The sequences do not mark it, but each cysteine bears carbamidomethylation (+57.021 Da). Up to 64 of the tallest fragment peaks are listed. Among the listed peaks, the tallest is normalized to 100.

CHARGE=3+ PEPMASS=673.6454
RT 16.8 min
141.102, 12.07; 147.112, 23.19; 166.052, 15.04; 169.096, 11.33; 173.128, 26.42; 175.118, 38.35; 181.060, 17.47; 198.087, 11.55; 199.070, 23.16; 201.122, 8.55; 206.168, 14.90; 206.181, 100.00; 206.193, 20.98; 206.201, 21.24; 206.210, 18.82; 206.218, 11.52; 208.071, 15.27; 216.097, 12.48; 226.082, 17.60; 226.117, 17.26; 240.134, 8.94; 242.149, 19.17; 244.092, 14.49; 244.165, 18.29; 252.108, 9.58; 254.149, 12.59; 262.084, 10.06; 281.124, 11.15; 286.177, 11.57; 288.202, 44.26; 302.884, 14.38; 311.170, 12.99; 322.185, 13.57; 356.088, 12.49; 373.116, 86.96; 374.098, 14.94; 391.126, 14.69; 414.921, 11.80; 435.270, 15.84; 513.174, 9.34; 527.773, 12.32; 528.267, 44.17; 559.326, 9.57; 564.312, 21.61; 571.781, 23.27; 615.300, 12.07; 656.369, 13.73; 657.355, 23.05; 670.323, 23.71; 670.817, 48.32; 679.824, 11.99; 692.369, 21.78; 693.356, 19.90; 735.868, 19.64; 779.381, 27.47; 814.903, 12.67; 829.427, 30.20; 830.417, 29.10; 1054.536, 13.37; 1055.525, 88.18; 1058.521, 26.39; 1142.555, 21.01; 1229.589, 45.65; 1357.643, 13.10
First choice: ENM[Oxidation]ASLQSSPQ[Deamidated]HQELFR
Chance of being right: 0.50
Not ruled out: ENM[Oxidation]ASLQSSPQHQ[Deamidated]ELFR, 0.45
These differ only in where the modification sits.
Protein's organism: Mus musculus
Peak identities for the leading candidate: y1 = 175.118; y2 = 322.185; y3 = 435.270; y4 = 564.312; y5 = 692.369; y6 = 829.427; y8 = 1055.525; y8 2+ = 528.267; y9 = 1142.555; y9 2+ = 571.781; y10 = 1229.589; y10 2+ = 615.300; y11 = 1357.643; y12 2+ = 735.868; y13 2+ = 779.381; y14 2+ = 814.903; b2 = 244.092; b3 = 391.126; y11-H2O 2+ = 670.323; y11-NH3 2+ = 670.817; b2-H2O = 226.082; b3-H2O = 373.116; b3-NH3 = 374.098; a2 = 216.097; SL-CO internal = 173.128; SL internal = 201.122; LQ internal = 242.149; NM[Oxidation] internal = 262.084

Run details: Organism(s): Mus musculus. Sample details: treatment: anti-DBT antibody pull-down. Peptides were produced with trypsin as the protease. Recorded with HCD fragmentation (instrument: Q Exactive).